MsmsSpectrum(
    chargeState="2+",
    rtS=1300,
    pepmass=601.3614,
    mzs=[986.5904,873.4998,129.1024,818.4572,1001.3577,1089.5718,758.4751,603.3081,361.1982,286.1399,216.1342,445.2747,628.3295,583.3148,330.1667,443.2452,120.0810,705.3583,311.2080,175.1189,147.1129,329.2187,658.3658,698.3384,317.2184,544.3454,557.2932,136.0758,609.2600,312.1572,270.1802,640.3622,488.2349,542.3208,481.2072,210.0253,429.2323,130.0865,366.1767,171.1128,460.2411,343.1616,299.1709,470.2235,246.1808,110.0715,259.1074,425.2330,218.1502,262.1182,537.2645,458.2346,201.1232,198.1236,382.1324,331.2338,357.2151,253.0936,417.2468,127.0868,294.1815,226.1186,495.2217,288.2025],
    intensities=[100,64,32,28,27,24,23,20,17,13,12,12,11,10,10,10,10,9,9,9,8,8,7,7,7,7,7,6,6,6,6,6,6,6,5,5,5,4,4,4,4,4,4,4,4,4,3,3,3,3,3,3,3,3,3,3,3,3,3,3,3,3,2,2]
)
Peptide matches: {"SKLDTLVQAVK": "high, 99%"}
Modified residues: none | Calculated mass: 1200.7078 Da | Mass error: +0.4 ppm | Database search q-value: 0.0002 | Precursor neutral mass: 1200.708 Da
Identified fragments: y1 147.1129, y2 246.1808, y3 317.2184, y4 445.2747, y5 544.3454, y7 758.4751, y8 873.4998, y9 986.5904, b2 216.1342, b3 329.2187, y1-H2O 129.1024, y1-NH3 130.0865, b2-H2O 198.1236, b3-H2O 311.2080, b6-H2O 640.3622, int. AV 171.1128, int. VQA 299.1709, int. LDT-H2O 312.1572, int. LDT 330.1667, int. KLD 357.2151, int. DTLV 429.2323

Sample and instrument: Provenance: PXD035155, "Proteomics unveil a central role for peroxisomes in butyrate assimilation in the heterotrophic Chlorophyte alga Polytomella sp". Material from Polytomella sp. SAG 198.80 was analysed. Total cell proteins stacked in 12% SDS-PAGE, in-gel trypsin digestion; nanoLC-MS/MS on Ultimate 3000 RSLCnano with C18 column (80 min gradient) and Q Exactive HF; label-free MS1 quantification. Sample conditions: strain: SAG 198.80; material: cells; medium: HBP medium with butyrate (1 gC/L); time: exponential growth phase. Protease used: trypsin. The measurements were made on Q Exactive HF.